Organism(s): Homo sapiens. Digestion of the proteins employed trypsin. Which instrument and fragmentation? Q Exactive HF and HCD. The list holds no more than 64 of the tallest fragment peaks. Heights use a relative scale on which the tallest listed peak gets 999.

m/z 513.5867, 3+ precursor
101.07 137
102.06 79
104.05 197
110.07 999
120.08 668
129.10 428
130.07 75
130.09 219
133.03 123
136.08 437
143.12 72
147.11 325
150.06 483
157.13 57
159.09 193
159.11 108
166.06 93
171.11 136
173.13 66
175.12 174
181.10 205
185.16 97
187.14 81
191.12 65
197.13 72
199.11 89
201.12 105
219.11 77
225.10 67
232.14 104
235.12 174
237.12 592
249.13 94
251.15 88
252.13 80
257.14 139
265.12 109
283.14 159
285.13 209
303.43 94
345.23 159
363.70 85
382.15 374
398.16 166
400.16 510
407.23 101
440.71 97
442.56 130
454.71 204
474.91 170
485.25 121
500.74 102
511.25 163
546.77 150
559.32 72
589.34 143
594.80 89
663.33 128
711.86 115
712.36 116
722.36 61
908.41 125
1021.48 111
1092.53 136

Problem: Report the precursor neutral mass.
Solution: 1537.738 Da [(m/z − 1.00728) × 3].

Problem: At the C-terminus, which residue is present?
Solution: M (methionine).

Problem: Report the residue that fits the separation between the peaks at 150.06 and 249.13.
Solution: Gap of 99.07 observed, consistent with residue mass 99.07 for valine (V).

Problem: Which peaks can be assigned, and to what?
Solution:
150.06 → y1
249.13 → y2
225.10 → b2
398.16 → b7++
908.41 → b8
454.71 → b8++
1021.48 → b9
511.25 → b9++
1092.53 → b10
546.77 → b10++
104.05 → imm M
110.07 → imm H

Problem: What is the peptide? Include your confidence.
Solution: {"SHSTHMNILAPTVM": 0.99}

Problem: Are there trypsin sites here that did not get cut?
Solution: Missed cleavages: none.

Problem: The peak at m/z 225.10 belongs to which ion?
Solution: Ion: b2. m/z: 225.10. Corresponds to the first 2 residues (SH), charge 1+.